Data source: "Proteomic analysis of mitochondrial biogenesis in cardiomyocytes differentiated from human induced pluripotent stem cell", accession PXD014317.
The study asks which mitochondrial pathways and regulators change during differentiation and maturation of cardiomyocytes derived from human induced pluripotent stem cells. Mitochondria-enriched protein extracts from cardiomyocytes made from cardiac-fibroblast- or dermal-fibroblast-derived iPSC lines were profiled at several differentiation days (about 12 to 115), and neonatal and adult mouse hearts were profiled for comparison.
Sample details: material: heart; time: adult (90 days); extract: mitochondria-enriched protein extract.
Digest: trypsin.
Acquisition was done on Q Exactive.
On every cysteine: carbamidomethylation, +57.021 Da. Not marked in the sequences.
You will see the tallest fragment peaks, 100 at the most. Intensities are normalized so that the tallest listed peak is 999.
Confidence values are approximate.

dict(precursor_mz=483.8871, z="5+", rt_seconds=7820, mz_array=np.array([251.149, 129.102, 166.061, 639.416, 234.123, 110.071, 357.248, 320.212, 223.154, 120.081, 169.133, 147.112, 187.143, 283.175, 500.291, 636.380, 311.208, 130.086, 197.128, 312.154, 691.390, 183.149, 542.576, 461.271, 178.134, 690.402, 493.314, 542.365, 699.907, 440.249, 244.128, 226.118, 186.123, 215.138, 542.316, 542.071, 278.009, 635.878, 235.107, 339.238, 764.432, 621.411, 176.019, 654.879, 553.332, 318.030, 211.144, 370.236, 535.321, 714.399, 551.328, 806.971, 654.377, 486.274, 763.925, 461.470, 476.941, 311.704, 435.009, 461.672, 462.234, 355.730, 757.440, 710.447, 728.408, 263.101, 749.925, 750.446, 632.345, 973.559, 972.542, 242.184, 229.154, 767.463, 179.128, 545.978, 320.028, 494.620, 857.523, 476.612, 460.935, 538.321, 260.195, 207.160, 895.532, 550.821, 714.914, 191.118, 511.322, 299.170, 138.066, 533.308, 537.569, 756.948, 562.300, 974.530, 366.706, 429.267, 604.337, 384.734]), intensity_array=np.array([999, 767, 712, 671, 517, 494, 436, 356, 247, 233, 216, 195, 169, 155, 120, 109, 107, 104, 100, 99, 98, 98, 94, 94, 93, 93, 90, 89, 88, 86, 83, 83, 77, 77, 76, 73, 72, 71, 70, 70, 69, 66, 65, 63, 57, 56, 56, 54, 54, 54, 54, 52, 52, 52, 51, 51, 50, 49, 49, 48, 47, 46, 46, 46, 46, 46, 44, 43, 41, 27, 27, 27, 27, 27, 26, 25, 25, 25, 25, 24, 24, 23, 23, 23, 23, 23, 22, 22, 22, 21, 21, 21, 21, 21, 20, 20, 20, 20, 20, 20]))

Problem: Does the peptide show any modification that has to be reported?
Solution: Modifications to report: none.

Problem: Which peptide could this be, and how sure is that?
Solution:
- IHPVDKLTIQGLKDFAPGKPLK - 99%

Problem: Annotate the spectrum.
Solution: 110.071 -> Imm-H, 120.081 -> Imm-F, 129.102 -> y(1)-H2O, 130.086 -> y(1)-NH3, 147.112 -> y(1), 169.133 -> internal PV-CO, 179.128 -> y(3) 2+, 183.149 -> internal PL-CO, 186.123 -> internal GK, 187.143 -> internal LT-CO, 197.128 -> internal PV, 211.144 -> internal PL, 215.138 -> internal LT, 223.154 -> a(2), 226.118 -> internal APG, 235.107 -> internal DF-CO, 242.184 -> y(2)-H2O, 244.128 -> internal DK, 251.149 -> b(2), 260.195 -> y(2), 263.101 -> internal DF, 283.175 -> internal PGK, 299.170 -> internal IQG, 312.154 -> internal PVD, 320.212 -> y(6) 2+, 339.238 -> y(3)-H2O, 355.730 -> y(7) 2+, 357.248 -> y(3), 429.267 -> y(8) 2+, 440.249 -> internal PVDK, 461.271 -> y(21) 5+, 461.470 -> y(21) 5+ isotope, 461.672 -> y(21) 5+ 2nd isotope, 462.234 -> internal KDFA, 493.314 -> internal PGKPL, 538.321 -> y(15) 3+, 542.316 -> y(10)-NH3 2+, 542.365 -> y(5), 550.821 -> y(10) 2+, 553.332 -> internal PVDKL, 562.300 -> b(5), 635.878 -> y(12) 2+, 636.380 -> y(12) 2+ isotope, 639.416 -> y(6), 654.377 -> internal PVDKLT, 691.390 -> y(13)-NH3 2+, 699.907 -> y(13) 2+, 710.447 -> y(7), 806.971 -> y(15) 2+, 857.523 -> y(8), 972.542 -> y(9)